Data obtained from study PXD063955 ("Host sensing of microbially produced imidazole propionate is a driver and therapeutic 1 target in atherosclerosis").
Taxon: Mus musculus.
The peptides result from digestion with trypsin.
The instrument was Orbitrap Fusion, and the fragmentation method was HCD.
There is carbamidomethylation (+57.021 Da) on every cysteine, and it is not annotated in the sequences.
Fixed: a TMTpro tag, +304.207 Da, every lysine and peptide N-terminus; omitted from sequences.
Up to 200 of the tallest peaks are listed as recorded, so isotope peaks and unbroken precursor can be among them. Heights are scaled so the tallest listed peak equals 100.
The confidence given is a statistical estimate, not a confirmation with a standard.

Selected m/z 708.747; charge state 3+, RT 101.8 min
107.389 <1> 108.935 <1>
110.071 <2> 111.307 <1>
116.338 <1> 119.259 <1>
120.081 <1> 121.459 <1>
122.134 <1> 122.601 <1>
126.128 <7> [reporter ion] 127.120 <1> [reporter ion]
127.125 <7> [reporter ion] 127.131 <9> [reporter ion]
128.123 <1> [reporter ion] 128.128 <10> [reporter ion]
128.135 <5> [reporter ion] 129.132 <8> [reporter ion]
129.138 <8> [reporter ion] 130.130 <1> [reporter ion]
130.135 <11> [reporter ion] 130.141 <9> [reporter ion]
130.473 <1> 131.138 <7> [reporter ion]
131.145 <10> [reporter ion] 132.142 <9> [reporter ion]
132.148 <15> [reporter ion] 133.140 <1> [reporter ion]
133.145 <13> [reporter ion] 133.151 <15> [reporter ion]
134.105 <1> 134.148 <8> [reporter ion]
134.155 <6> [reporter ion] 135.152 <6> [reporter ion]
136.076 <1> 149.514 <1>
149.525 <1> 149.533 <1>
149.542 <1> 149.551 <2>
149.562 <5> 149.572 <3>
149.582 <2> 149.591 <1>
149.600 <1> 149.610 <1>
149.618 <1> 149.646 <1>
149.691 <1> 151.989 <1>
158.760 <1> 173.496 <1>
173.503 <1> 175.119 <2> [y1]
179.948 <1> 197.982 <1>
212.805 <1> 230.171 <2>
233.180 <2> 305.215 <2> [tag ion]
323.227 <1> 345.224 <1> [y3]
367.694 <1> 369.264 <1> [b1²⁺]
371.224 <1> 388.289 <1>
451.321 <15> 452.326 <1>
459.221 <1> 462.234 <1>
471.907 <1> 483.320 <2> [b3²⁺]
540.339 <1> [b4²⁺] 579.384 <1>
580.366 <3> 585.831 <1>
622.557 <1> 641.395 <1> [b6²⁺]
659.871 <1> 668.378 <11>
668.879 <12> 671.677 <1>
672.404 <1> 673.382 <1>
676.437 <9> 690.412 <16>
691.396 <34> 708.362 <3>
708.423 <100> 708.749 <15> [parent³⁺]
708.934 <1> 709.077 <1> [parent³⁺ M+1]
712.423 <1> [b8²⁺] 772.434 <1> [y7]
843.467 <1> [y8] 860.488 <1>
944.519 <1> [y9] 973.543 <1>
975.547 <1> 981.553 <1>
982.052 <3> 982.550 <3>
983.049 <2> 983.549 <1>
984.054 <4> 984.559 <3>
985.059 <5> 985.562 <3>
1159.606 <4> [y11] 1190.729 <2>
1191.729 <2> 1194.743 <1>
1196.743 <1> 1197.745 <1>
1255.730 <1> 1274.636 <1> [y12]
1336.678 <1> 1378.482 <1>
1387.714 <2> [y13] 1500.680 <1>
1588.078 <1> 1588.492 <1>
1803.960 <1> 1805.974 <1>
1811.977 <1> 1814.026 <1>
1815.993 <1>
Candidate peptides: {"KLDNTTAAVQELGR": "90%"}
Modified residues: only the fixed ones
Molecular formula: C79[13C]14H160N22[15N]4O29
Backbone bonds with an ion: 10 of 13
Protein match: Early endosome antigen 1 (Eea1, Q8BL66)
Position in protein: 1319-1332
Organism: Mus musculus
Precursor neutral mass: 2123.219 Da
Stretches of unproven order: V9-E11, L12-G13